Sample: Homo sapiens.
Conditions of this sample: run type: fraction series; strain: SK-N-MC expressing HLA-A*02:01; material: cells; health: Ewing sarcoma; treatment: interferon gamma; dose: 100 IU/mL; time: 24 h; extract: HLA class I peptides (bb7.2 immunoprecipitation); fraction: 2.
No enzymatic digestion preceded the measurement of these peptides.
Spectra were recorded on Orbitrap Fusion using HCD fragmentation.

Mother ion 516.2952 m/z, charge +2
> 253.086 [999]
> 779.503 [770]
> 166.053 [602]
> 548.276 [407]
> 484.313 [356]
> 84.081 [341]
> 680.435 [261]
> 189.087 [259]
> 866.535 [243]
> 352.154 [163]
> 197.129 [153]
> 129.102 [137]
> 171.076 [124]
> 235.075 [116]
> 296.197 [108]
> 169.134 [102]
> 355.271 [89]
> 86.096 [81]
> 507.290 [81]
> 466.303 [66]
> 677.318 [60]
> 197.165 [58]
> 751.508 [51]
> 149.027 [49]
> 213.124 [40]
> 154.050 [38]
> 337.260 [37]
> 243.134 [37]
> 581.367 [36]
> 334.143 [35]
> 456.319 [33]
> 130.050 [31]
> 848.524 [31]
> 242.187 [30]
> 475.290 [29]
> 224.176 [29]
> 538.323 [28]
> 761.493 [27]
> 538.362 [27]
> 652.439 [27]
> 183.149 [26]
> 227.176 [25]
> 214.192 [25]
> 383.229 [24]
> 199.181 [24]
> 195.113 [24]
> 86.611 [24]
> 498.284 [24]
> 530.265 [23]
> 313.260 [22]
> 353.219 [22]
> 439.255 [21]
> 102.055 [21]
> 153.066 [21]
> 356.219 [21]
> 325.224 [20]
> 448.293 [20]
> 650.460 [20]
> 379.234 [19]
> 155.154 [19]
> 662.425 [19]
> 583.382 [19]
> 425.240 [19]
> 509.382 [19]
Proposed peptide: KLLEPVVSM(+15.99)
Est. probability: 0.99
Alternative assignments: n/a
Modifications: oxidation on M9; Elemental formula: C46H82N10O14S; Monoisotopic mass: 1030.5733 Da; Precursor mass error: +2.5 ppm; Cleavages seen: 7 of 8; Source protein: Vacuolar protein sorting-associated protein 4B (VPS4B, O75351); Taxon: Homo sapiens; Observed mass: 1030.576 Da; Residues whose order the peaks leave open: K1-L2
Labelled peaks: 166.053: y1; 253.086: y2; 352.154: y3; 548.276: y5; 677.318: y6; 242.187: b2; 355.271: b3; 484.313: b4; 581.367: b5; 680.435: b6; 779.503: b7; 866.535: b8; 189.087: y2-64; 235.075: y2-18; 334.143: y3-18; 530.265: y5-18; 224.176: b2-18; 337.260: b3-18; 466.303: b4-18; 662.425: b6-18; 761.493: b7-18; 848.524: b8-18; 214.192: a2; 456.319: a4; 652.439: a6; 751.508: a7; 507.290: p-18(2+); 169.134: PV-28 internal; 197.129: PV internal; 199.181: LL-28 internal; 227.176: LL internal; 243.134: LE internal; 296.197: PVV internal; 356.219: LLE internal; 383.229: PVVS internal; 425.240: EPVV internal; 439.255: LEPV internal; 84.081: K-17 immonium; 86.096: L/I immonium; 102.055: E immonium